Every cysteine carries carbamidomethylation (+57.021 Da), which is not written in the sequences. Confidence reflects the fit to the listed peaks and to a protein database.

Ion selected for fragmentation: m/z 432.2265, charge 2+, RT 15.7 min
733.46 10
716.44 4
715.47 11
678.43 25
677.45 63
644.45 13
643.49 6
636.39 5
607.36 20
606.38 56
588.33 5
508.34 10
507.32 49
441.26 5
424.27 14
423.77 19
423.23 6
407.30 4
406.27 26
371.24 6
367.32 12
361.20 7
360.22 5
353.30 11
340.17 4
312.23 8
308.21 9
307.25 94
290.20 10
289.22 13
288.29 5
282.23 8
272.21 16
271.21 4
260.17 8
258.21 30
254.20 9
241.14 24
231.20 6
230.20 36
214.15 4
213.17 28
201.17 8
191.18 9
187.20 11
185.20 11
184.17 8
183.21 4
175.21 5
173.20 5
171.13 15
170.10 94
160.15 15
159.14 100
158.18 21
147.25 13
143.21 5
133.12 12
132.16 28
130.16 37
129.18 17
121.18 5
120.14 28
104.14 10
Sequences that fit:
- WAVTVCK, probability 99%
Formula: C39H62N10O10S
Monoisotopic mass: 862.4371 Da
Precursor error: +1.5 ppm
Share of listed intensity explained: 43%
Protein match: Uncharacterized protein (Nmar_1403, A9A3N7)
Location: 68-74
Neutral mass: 862.438 Da
Matched peaks:
129.18  y1-H2O
130.16  y1-NH3
147.25  y1
230.20  a2
254.20  y4²⁺
258.21  b2
289.22  y2-H2O
307.25  y2
406.27  y3
407.30  y3+i
507.32  y4
508.34  y4+i
588.33  y5-H2O
606.38  y5
607.36  y5+i
677.45  y6
678.43  y6+i

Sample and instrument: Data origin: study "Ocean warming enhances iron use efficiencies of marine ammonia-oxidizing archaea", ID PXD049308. The sample was prepared from Nitrosopumilus maritimus SCM1. The study asks how growth temperature and iron availability interact to shape iron requirements and iron use efficiency in the marine ammonia-oxidizing archaeon Nitrosopumilus maritimus SCM1. Cultures were grown at 23, 27 and 32 °C under low-iron (250 nM) and high-iron (1.25 µM) conditions, and whole-cell proteomes were compared. Sample conditions: strain: SCM1; material: whole cells; medium: trace metal clean medium with 1 mM ammonia. Peptides were generated by digestion with trypsin. Mass spectrometer: Orbitrap Fusion. Fragment m/z values are accurate only to about 0.5.